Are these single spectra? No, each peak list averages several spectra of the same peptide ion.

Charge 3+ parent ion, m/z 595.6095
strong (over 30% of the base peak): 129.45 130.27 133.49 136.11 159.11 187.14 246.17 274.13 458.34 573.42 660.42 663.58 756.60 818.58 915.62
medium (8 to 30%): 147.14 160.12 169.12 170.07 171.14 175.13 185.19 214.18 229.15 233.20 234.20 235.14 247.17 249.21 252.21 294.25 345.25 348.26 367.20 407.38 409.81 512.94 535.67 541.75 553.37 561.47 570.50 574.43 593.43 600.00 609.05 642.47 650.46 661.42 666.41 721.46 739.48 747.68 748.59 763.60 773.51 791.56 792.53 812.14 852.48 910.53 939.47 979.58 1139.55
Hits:
1. SWWWDNHISPQNSK, 99%
Formula: C82H109N23O23
Share of listed intensity explained: 45%
Bonds covered: 11 of 13
Order not fixed by the main ion series: S1-W2, P10-Q11
Fragment matches: 147.14 -> y(1), 159.11 -> imm(W), 234.20 -> y(2), 246.17 -> a(2), 274.13 -> b(2), 348.26 -> y(3), 458.34 -> y(4)-H2O, 512.94 -> y(9)++, 570.50 -> y(10)++, 573.42 -> y(5), 574.43 -> y(5) iso1, 660.42 -> y(6), 661.42 -> y(6) iso1, 663.58 -> y(11)++, 756.60 -> y(12)++, 773.51 -> y(7), 910.53 -> y(8), 1139.55 -> y(10)

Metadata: Taxon: Zea mays. Which fragmentation method? HCD. Fragment masses are of low resolution, good to about 0.5 m/z.